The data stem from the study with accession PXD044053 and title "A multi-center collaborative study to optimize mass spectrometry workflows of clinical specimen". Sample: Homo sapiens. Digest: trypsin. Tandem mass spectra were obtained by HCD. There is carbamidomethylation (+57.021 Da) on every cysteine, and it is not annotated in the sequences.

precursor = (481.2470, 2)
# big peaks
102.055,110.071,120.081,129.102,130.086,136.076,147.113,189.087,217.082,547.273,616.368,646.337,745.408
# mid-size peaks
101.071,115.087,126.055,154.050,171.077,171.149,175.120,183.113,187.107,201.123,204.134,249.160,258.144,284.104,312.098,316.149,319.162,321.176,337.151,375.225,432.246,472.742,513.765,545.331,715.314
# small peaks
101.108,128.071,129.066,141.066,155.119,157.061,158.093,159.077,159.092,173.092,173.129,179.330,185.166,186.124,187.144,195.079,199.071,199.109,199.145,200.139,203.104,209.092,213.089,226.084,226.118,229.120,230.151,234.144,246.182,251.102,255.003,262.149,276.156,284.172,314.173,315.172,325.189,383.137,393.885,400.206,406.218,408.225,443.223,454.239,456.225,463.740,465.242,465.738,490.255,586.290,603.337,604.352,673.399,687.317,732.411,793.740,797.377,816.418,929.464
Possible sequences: {"SEVVDLDGK": 0.99}
Mods: none; Molecular formula: C40H68N10O17; Theoretical neutral mass: 960.4764 Da; Intensity explained: 43%; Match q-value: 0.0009; Source protein: Contactin-associated protein-like 4 (CNTNAP4, Q9C0A0); Protein positions: 181-189; Organism: Homo sapiens; Measured neutral mass: 960.479 Da
Explained peaks:
| m/z | ion |
|---|---|
| 147.113 | y1 +K |
| 204.134 | y2 +G |
| 319.162 | y3 +D |
| 432.246 | y4 +L |
| 547.273 | y5 +D |
| 646.337 | y6 +V |
| 745.408 | y7 +V |
| 217.082 | b2 +SE |
| 316.149 | b3 +V |
| 129.102 | y1-H2O |
| 130.086 | y1-NH3 |
| 186.124 | y2-H2O |
| 187.107 | y2-NH3 |
| 199.071 | b2-H2O |
| 189.087 | a2 |
| 314.173 | internal VVD |
| 101.108 | imm K |
| 102.055 | imm E |